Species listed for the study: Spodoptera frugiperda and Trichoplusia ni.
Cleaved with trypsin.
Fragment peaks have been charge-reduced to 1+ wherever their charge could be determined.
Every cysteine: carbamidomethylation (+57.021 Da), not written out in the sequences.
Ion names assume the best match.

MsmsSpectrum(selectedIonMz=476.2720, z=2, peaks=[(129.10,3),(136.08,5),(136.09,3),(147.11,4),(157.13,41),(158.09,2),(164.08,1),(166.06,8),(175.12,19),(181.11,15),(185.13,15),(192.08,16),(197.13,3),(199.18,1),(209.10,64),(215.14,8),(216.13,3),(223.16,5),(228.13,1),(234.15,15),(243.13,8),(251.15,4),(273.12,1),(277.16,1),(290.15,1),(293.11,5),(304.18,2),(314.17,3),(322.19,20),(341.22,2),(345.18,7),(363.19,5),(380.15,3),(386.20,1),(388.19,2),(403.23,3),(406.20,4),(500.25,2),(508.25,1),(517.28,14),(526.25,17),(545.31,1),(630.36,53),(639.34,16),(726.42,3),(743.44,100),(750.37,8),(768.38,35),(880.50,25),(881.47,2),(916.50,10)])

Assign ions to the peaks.
743.44,y6
209.10,b2
630.36,y5
880.50,y7
322.19,b3
175.12,y1
181.11,a2
517.28,y4
223.16,internal-HL-CO
251.15,internal-HL
726.42,y6-NH3
403.23,y3
341.22,internal-LLN
158.09,y1-NH3
304.18,b3-H2O
500.25,y4-NH3
228.13,internal-LN
273.12,y2-NH3
290.15,y2
386.20,y3-NH3

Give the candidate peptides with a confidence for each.
AHLLNLDR
Certainty: very high, 99%
Alternative assignments: -